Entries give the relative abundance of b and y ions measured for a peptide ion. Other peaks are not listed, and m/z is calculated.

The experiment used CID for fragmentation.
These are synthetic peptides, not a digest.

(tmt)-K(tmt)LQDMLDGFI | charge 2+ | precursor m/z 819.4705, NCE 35
537.823 [12.0%] b5++
564.303 [1.0%] y5
587.428 [4.0%] b1
594.365 [14.0%] b6++
651.878 [100.0%] b7++
680.389 [56.0%] b8++
695.343 [1.0%] y6
700.512 [2.0%] b2
753.923 [59.0%] b9++
810.370 [5.0%] y7
828.571 [2.0%] b3
943.598 [8.0%] b4
1074.638 [3.0%] b5
1187.722 [3.0%] b6
1302.749 [1.0%] b7
1359.771 [1.0%] b8

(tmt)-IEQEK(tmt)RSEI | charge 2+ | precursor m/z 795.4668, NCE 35
343.254 [6.0%] b1
431.271 [2.0%] y5++
472.297 [14.0%] b2
495.793 [2.0%] y6++
543.832 [5.0%] b5++
559.822 [12.0%] y7++
600.355 [22.0%] b3
621.882 [33.0%] b6++
624.343 [7.0%] y8++
665.398 [8.0%] b7++
729.398 [100.0%] b4
861.536 [32.0%] y5
990.578 [4.0%] y6
1118.637 [9.0%] y7
1247.679 [9.0%] y8

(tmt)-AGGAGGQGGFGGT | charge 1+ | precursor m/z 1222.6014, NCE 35
358.229 [3.0%] b2
415.250 [14.0%] b3
486.287 [28.0%] b4
495.220 [2.0%] y6
543.309 [28.0%] b5
600.330 [24.0%] b6
623.278 [1.0%] y7
680.300 [3.0%] y8
728.389 [87.0%] b7
737.321 [4.0%] y9
785.410 [46.0%] b8
808.358 [2.0%] y10
842.432 [64.0%] b9
865.380 [4.0%] y11
922.401 [21.0%] y12
989.500 [100.0%] b10
1046.522 [68.0%] b11
1103.543 [88.0%] b12

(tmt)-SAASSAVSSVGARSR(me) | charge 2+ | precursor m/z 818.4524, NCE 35
276.167 [1.0%] y2
317.202 [9.0%] b1
373.717 [3.0%] y7++
388.239 [9.0%] b2
417.233 [2.0%] y8++
432.268 [3.0%] y3
459.276 [17.0%] b3
502.286 [1.0%] y10++
503.305 [6.0%] y4
545.802 [3.0%] y11++
546.308 [12.0%] b4
560.326 [6.0%] y5
589.318 [3.0%] y12++
624.836 [6.0%] y13++
633.341 [8.0%] b5
659.395 [3.0%] y6
660.355 [10.0%] y14++
680.873 [7.0%] b13++
704.378 [21.0%] b6
724.389 [21.0%] b14++
746.427 [15.0%] y7
803.446 [100.0%] b7
833.459 [7.0%] y8
890.478 [9.0%] b8
932.527 [7.0%] y9
977.510 [6.0%] b9
1003.564 [2.0%] y10
1076.578 [3.0%] b10
1090.596 [4.0%] y11
1133.600 [7.0%] b11
1177.628 [4.0%] y12
1204.637 [5.0%] b12
1248.666 [2.0%] y13
1319.703 [2.0%] y14
1360.738 [3.0%] b13
1447.770 [9.0%] b14

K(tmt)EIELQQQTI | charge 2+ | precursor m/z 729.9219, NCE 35
361.208 [3.0%] y3
421.763 [2.0%] b5++
485.792 [2.0%] b6++
487.308 [7.0%] b2
489.267 [4.0%] y4
549.821 [11.0%] b7++
600.392 [15.0%] b3
613.851 [54.0%] b8++
617.325 [13.0%] y5
664.375 [100.0%] b9++
842.518 [17.0%] b5
859.452 [3.0%] y7
970.577 [24.0%] b6
972.536 [3.0%] y8
1098.636 [16.0%] b7
1226.694 [3.0%] b8

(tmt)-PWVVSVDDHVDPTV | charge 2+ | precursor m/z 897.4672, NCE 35
316.187 [3.0%] y3
431.214 [2.0%] y4
498.735 [1.0%] y9++
513.302 [7.0%] b2
542.251 [1.0%] y10++
612.371 [5.0%] b3
632.830 [24.0%] b9++
667.341 [4.0%] y6
682.364 [14.0%] b10++
711.439 [6.0%] b4
734.359 [4.0%] y13++
739.878 [100.0%] b11++
782.368 [7.0%] y7
788.404 [6.0%] b12++
798.471 [10.0%] b5
838.928 [21.0%] b13++
1012.567 [9.0%] b7
1083.495 [2.0%] y10
1127.593 [13.0%] b8
1182.564 [2.0%] y11
1264.652 [5.0%] b9
1363.721 [7.0%] b10
1478.748 [7.0%] b11

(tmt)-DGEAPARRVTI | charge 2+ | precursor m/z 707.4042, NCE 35
345.197 [10.0%] b1
442.277 [19.0%] y8++
488.319 [3.0%] y4
531.261 [13.0%] b3
535.309 [100.0%] y10++
541.799 [4.0%] b8++
591.333 [2.0%] b9++
602.298 [3.0%] b4
641.857 [42.0%] b10++
699.351 [14.0%] b5
770.388 [2.0%] b6
812.510 [2.0%] y7
883.547 [14.0%] y8
926.489 [1.0%] b7
1069.611 [9.0%] y10

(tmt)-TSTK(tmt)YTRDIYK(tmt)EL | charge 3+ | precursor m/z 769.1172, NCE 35
331.218 [5.9%] b1
418.250 [2.9%] b2
438.781 [5.9%] b4++
519.298 [2.9%] b3
520.313 [5.9%] b5++
570.837 [5.9%] b6++
583.343 [8.8%] y7++
618.402 [17.6%] y3
633.866 [11.8%] y8++
648.887 [26.5%] b7++
706.401 [100.0%] b8++
715.398 [11.8%] y9++
781.466 [26.5%] y4
844.475 [8.8%] b10++
876.555 [11.8%] b4
894.027 [11.8%] y10++
894.550 [91.2%] y5
944.551 [32.3%] y11++
988.067 [38.2%] y12++
1009.577 [76.5%] y6
1023.104 [5.9%] b11++
1039.619 [20.6%] b5
1140.667 [5.9%] b6
1411.795 [5.9%] b8
1687.942 [2.9%] b10

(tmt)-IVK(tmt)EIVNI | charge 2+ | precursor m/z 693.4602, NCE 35
343.254 [7.0%] b1
345.213 [1.0%] y3
442.323 [4.0%] b2
464.815 [21.0%] b4++
521.357 [36.0%] b5++
522.337 [26.0%] y7++
570.891 [78.0%] b6++
587.340 [1.0%] y5
627.913 [100.0%] b7++
799.581 [2.0%] b3
928.623 [2.0%] b4
944.598 [5.0%] y6
1041.707 [4.0%] b5
1043.666 [10.0%] y7
1140.776 [4.0%] b6

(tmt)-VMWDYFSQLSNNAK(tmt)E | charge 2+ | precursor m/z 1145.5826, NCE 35
329.239 [5.0%] b1
460.279 [24.0%] b2
505.318 [11.0%] y2
576.355 [11.0%] y3
610.328 [1.0%] y9++
646.358 [9.0%] b3
690.398 [9.0%] y4
761.385 [100.0%] b4
765.393 [1.0%] y11++
804.441 [23.0%] y5
822.907 [1.0%] y12++
891.473 [41.0%] y6
915.947 [3.0%] y13++
924.449 [29.0%] b5
981.467 [5.0%] y14++
1004.557 [28.0%] y7
1071.517 [87.0%] b6
1072.056 [56.0%] b14++
1132.616 [2.0%] y8
1158.549 [10.0%] b7
1219.648 [34.0%] y9
1286.608 [19.0%] b8
1366.716 [23.0%] y10
1399.692 [21.0%] b9
1486.724 [7.0%] b10
1529.780 [59.0%] y11
1600.767 [5.0%] b11
1644.807 [18.0%] y12
1714.810 [4.0%] b12
1785.847 [6.0%] b13
1830.886 [10.0%] y13
1961.927 [8.0%] y14

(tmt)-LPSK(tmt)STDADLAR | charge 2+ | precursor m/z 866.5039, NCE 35
343.254 [28.0%] b1
359.240 [56.0%] y3
474.267 [4.0%] y4
527.339 [4.0%] b3
545.304 [85.0%] y5
594.355 [11.0%] b7++
603.338 [3.0%] y9++
629.874 [2.0%] b8++
646.854 [2.0%] y10++
660.331 [3.0%] y6
687.387 [20.0%] b9++
695.380 [89.0%] y11++
743.930 [7.0%] b10++
761.379 [5.0%] y7
779.448 [22.0%] b11++
848.411 [58.0%] y8
884.597 [3.0%] b4
971.629 [2.0%] b5
1072.677 [2.0%] b6
1187.704 [100.0%] b7
1205.669 [1.0%] y9
1258.741 [5.0%] b8
1292.701 [2.0%] y10
1373.768 [61.0%] b9
1389.754 [80.0%] y11
1486.852 [3.0%] b10
1557.889 [12.0%] b11

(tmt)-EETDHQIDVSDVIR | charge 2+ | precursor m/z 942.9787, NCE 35
288.203 [1.0%] y2
359.213 [7.0%] b1
387.271 [17.0%] y3
488.255 [12.0%] b2
502.298 [2.0%] y4
541.769 [3.0%] b7++
589.330 [11.0%] y5
599.283 [10.0%] b8++
648.817 [4.0%] b9++
688.399 [69.0%] y6
704.330 [100.0%] b4
749.847 [17.0%] b11++
763.876 [1.0%] y13++
799.381 [6.0%] b12++
803.426 [12.0%] y7
841.389 [12.0%] b5
855.923 [4.0%] b13++
916.510 [11.0%] y8
969.448 [14.0%] b6
1044.568 [8.0%] y9
1082.532 [9.0%] b7
1181.627 [93.0%] y10
1197.558 [50.0%] b8
1296.654 [12.0%] y11
1383.659 [1.0%] b10
1397.702 [8.0%] y12
1498.686 [18.0%] b11
1526.745 [5.0%] y13
1597.754 [3.0%] b12
1710.838 [7.0%] b13

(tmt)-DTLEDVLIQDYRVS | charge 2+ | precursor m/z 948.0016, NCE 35
345.197 [16.3%] b1
361.219 [3.3%] y3
446.245 [9.8%] b2
524.283 [100.0%] y4
546.806 [2.2%] y9++
559.329 [8.7%] b3
604.320 [2.2%] y10++
639.310 [5.4%] y5
668.841 [2.2%] y11++
688.371 [19.6%] b4
725.383 [2.2%] y12++
767.368 [10.9%] y6
775.907 [5.4%] y13++
803.398 [88.0%] b5
845.946 [6.5%] b12++
880.452 [9.8%] y7
895.480 [5.4%] b13++
902.467 [32.6%] b6
993.536 [8.7%] y8
1015.551 [32.6%] b7
1092.605 [34.8%] y9
1128.635 [18.5%] b8
1207.632 [7.6%] y10
1256.694 [6.5%] b9
1336.674 [4.3%] y11
1371.720 [35.9%] b10
1449.758 [2.2%] y12
1534.784 [3.3%] b11
1550.806 [2.2%] y13

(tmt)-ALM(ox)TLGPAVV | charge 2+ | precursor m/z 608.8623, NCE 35
385.245 [14.3%] y4
442.266 [57.1%] y5
555.350 [14.3%] y6
561.327 [14.3%] b3
662.374 [28.6%] b4
775.459 [100.0%] b5
832.480 [42.9%] b6
1000.570 [42.9%] b8